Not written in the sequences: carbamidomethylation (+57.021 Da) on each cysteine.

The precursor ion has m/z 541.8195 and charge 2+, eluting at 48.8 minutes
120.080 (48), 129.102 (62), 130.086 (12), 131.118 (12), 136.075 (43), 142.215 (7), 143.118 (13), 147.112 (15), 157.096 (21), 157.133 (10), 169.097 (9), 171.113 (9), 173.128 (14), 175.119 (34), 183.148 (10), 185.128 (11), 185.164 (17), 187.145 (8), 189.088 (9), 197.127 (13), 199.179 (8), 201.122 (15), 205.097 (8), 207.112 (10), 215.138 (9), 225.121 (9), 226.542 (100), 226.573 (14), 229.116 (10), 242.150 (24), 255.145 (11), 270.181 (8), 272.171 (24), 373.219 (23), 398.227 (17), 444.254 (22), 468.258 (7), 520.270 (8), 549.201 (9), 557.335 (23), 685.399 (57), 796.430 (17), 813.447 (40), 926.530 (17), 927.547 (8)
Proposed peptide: no peptide assigned

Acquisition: The peptides result from digestion with trypsin. Run on Orbitrap Exploris 480, fragmented with HCD.